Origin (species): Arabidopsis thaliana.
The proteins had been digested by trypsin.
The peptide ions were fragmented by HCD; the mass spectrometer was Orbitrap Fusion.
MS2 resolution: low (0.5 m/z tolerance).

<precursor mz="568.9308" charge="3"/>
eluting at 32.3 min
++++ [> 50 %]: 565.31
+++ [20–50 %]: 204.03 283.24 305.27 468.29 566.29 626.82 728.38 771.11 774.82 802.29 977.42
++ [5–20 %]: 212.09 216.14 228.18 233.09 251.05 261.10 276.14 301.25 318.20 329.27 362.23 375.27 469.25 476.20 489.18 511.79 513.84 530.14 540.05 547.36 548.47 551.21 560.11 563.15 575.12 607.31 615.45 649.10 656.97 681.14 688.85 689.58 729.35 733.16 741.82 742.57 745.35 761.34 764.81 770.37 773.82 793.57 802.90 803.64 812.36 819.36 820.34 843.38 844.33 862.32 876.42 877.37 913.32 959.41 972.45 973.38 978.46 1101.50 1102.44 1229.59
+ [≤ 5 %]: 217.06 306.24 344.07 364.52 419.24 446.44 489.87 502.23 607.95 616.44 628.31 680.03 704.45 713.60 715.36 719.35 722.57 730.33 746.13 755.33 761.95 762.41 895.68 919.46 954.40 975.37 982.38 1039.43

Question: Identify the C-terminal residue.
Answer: That is lysine (K).

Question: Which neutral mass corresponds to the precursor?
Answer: 1703.771 Da, found by subtracting 1.00728 from the m/z and multiplying the difference by 3.

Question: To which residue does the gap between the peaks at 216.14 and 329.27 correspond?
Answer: The gap comes to 113.13. The residue that fits is leucine or isoleucine (L/I), residue mass 113.08.

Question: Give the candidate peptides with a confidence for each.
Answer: TGGLM[+15.9949]KEEDYPYTGK
Confidence: 99%
Could also be: none close

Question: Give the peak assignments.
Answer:
y5 565.31
y5^2 283.24
b9 977.42
y3 305.27
y5 iso1 566.29
y6 728.38
y14^2 802.29
y4 468.29
y2 204.03
y11^2 688.85
b3 216.14
y13^2 773.82
y7 843.38
y14-H2O^2 793.57
y9 1101.50
y5-H2O 547.36
b13-H2O^2 742.57
y8 972.45
b9 iso1 978.46
b4 329.27
y12^2 745.35
y4 iso1 469.25
y7 iso1 844.33
y10^2 615.45
y9 iso1 1102.44
y10 1229.59
b8 862.32
y8 iso1 973.38
y9^2 551.21
y5-H2O iso1 548.47
b5 476.20
b9-H2O 959.41
y8-H2O 954.40
b7-H2O 715.36

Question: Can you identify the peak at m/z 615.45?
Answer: m/z 615.45: y10^2, the last 10 residues (KEEDYPYTGK), charge 2+.

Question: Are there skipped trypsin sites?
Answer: 1, located after K6.

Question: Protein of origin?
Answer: Cysteine protease RD19A (RD19A, P43296), residues 221 to 235 (other genes whose proteins hold it: 1).

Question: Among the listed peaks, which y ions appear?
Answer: y2, y3, y4, y5, y6, y7, y8, y9, y10, y11, y12, y13 and y14.